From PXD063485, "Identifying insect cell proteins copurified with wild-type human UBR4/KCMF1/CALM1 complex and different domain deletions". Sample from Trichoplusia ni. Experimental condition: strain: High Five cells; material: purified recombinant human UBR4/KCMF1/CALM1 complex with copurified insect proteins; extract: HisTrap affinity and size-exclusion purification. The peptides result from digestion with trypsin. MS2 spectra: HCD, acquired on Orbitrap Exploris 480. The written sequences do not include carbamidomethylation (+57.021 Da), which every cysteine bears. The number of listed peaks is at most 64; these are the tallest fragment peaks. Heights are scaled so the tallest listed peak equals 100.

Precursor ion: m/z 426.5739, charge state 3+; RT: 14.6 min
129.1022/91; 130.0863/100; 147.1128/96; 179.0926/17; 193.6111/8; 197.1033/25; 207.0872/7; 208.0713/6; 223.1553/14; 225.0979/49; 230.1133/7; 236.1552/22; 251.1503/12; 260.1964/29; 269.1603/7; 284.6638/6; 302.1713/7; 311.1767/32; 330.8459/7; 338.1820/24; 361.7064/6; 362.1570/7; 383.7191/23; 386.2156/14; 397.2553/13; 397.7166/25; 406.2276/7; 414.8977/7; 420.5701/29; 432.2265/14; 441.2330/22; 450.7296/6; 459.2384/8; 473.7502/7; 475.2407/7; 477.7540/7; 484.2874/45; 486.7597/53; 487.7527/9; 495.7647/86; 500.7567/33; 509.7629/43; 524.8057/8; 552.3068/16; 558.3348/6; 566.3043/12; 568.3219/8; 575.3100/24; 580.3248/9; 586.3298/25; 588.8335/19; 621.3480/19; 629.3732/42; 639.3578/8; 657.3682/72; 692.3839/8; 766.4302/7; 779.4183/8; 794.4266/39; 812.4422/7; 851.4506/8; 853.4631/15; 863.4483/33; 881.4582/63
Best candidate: TQRISAHSHIK, confident, 99%
Modified residues: none; Intensity explained: 78%; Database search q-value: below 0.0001; Order not fixed by the main ion series: none
Fragment ions: 129.1022 y1-H2O | 130.0863 y1-NH3 | 147.1128 y1 | 193.6111 b3²⁺ | 197.1033 int. HS-CO | 207.0872 int. HS-H2O | 223.1553 int. HI-CO | 225.0979 int. HS | 230.1133 b2 | 251.1503 int. HI | 260.1964 y2 | 284.6638 b5-H2O²⁺ | 302.1713 y5-H2O²⁺ | 311.1767 y5²⁺ | 338.1820 y6-NH3²⁺ | 362.1570 int. HSH | 386.2156 b3 | 397.2553 y3 | 397.7166 b7²⁺ | 420.5701 precursor-H2O³⁺ | 432.2265 b8-H2O²⁺ | 441.2330 b8²⁺ | 475.2407 int. HSHI | 484.2874 y4 | 500.7567 b9-H2O²⁺ | 509.7629 b9²⁺ | 524.8057 y9²⁺ | 558.3348 a5 | 566.3043 b10²⁺ | 568.3219 b5-H2O | 580.3248 y10-NH3²⁺ | 586.3298 b5 | 588.8335 y10²⁺ | 621.3480 y5 | 629.3732 a6 | 639.3578 b6-H2O | 657.3682 b6 | 692.3839 y6 | 766.4302 a7 | 779.4183 y7 | 794.4266 b7 | 853.4631 a8 | 863.4483 b8-H2O | 881.4582 b8